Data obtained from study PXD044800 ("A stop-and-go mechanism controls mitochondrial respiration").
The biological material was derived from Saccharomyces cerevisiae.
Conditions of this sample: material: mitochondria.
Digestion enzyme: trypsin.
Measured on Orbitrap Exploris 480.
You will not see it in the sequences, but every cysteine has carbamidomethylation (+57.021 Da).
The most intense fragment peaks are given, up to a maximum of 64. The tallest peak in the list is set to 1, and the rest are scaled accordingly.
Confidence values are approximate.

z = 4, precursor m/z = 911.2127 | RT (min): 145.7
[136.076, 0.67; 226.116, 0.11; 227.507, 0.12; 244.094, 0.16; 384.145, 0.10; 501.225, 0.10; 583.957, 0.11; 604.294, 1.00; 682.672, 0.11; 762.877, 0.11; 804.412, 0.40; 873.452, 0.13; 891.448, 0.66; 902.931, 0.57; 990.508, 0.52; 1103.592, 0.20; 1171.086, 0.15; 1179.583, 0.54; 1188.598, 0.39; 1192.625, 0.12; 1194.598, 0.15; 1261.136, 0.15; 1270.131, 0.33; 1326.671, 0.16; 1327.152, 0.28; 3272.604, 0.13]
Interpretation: ENSAVAAKEGLALSSNISRDFQSYIVSSLPGSTDK
How sure: good
Runners-up: none
Elemental formula: C156H253N43O57
Monoisotopic mass: 3640.8220 Da
Error: -0.1 ppm
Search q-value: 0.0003
Source protein: Cytochrome b-c1 complex subunit 1, mitochondrial (COR1, P07256)
Taxon: Saccharomyces cerevisiae
Precursor neutral mass: 3640.822 Da
Residues the ladder does not order: E1-N2, S3-V5, A6-L13, S14-S23, S28-L29, P30-K35
Assignments:
[136.076, 0.67 imm Y; 226.116, 0.11 ?; 227.507, 0.12 ?; 244.094, 0.16 b2+; 384.145, 0.10 b4-H2O+; 501.225, 0.10 b5+; 583.957, 0.11 ?; 604.294, 1.00 y6+; 682.672, 0.11 ?; 762.877, 0.11 b16-H2O++; 804.412, 0.40 y8+; 873.452, 0.13 ?; 891.448, 0.66 y9+; 902.931, 0.57 ?; 990.508, 0.52 y10+; 1103.592, 0.20 y11+; 1171.086, 0.15 ?; 1179.583, 0.54 b23-H2O++; 1188.598, 0.39 b23++; 1192.625, 0.12 ?; 1194.598, 0.15 y22++; 1261.136, 0.15 b24-H2O++; 1270.131, 0.33 b24++; 1326.671, 0.16 b25++; 1327.152, 0.28 ?; 3272.604, 0.13 ?]